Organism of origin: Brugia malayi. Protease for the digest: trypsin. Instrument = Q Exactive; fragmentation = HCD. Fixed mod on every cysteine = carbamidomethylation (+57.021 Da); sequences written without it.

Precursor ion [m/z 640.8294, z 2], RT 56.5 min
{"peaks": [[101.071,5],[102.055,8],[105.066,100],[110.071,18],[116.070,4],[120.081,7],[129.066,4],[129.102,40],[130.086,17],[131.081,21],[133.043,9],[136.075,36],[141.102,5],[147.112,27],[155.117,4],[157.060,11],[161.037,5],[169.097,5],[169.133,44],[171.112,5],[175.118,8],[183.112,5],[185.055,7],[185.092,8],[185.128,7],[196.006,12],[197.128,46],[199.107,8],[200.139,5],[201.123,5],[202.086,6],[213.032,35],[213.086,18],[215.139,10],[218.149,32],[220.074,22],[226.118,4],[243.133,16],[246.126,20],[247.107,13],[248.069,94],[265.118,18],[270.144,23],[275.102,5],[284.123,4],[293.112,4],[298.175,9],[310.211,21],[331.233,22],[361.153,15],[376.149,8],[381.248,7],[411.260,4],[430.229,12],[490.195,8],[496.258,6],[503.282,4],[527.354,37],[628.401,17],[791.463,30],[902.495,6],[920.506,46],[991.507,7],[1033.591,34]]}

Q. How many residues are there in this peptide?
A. 11 residues long.

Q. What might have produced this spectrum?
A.
1. SCIEYTPVLAK [99%]

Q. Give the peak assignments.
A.
  102.055 imm. E
  129.102 y(1)-18
  130.086 y(1)-17
  133.043 imm. C(cam)
  136.075 imm. Y
  147.112 y(1)
  169.133 int. PV-28
  171.112 int. TP-28
  185.128 int. LA
  197.128 int. PV
  199.107 int. TP
  200.139 y(2)-18
  201.123 y(2)-17
  215.139 int. IE-28
  218.149 y(2)
  220.074 a(2)
  243.133 int. IE
  247.107 int. YT-18
  248.069 b(2)
  265.118 int. YT
  275.102 int. EY-18
  293.112 int. EY
  298.175 int. TPV
  310.211 int. PVL
  331.233 y(3)
  361.153 b(3)
  381.248 int. PVLA
  411.260 int. TPVL
  490.195 b(4)
  527.354 y(5)
  628.401 y(6)
  791.463 y(7)
  902.495 y(8)-18
  920.506 y(8)
  1033.591 y(9)